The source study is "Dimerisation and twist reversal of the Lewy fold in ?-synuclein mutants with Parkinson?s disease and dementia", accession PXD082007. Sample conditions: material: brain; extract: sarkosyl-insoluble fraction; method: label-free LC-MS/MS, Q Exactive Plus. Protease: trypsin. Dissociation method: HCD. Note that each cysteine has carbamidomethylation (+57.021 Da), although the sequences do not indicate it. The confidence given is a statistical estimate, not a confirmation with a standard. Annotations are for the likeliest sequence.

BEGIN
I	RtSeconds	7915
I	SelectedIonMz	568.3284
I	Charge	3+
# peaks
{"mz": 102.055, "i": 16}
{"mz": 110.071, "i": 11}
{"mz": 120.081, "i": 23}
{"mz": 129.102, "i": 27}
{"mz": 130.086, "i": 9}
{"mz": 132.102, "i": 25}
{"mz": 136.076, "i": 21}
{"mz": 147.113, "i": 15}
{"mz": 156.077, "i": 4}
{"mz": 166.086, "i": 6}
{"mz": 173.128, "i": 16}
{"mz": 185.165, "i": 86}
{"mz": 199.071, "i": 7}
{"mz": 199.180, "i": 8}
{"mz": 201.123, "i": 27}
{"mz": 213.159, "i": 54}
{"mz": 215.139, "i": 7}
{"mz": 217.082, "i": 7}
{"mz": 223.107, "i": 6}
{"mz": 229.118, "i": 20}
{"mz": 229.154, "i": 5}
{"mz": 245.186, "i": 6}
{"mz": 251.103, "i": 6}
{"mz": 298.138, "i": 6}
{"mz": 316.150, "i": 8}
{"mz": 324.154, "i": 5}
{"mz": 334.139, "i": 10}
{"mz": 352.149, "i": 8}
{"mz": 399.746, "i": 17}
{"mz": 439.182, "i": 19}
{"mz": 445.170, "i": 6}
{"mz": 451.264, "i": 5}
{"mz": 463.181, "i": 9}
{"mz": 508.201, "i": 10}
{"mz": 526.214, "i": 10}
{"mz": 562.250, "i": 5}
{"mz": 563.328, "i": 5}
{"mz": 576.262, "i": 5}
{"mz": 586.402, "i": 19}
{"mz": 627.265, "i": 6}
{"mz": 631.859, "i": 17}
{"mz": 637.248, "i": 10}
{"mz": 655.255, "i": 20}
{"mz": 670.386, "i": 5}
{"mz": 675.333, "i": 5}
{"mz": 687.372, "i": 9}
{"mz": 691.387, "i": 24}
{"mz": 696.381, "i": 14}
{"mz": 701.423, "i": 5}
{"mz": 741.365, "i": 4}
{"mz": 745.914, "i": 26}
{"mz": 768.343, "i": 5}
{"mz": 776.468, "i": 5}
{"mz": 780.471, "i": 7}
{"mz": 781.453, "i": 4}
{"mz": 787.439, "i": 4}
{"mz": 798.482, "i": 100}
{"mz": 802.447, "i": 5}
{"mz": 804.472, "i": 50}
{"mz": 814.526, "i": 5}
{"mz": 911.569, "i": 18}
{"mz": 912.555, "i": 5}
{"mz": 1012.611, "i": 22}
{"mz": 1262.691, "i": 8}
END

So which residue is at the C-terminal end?
Lysine (K)

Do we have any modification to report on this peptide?
No modifications to list.

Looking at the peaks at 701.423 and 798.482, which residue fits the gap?
The interval measures 97.059 and matches proline (P), residue mass 97.053.

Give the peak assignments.
147.113 y1 +K, 586.402 y5, 701.423 y6 +D, 798.482 y7 +P, 399.746 y7²⁺, 911.569 y8 +L, 1012.611 y9 +T, 1262.691 y11 +SY, 631.859 y11²⁺, 696.381 y12²⁺ +E, 745.914 y13²⁺ +V, 802.447 y14²⁺ +L, 213.159 b2 +VL, 129.102 y1-H2O, 130.086 y1-NH3, 780.471 y7-H2O, 781.453 y7-NH3, 687.372 y12-H2O²⁺, 185.165 a2, 199.071 internal ES-H2O, 201.123 internal VE-CO, 215.139 internal TL, 217.082 internal ES, 223.107 internal SY-CO, 229.118 internal VE, 251.103 internal SY, 298.138 internal VES-H2O, 316.150 internal VES, 334.139 internal SYT-H2O, 352.149 internal SYT, 102.055 E immonium, 136.076 Y immonium

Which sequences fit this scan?
VLVESYTLPDGRIIK
Certainty: firm, 99%

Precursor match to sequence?
The calculated m/z comes out at 568.3295, for an error of -1.8 ppm.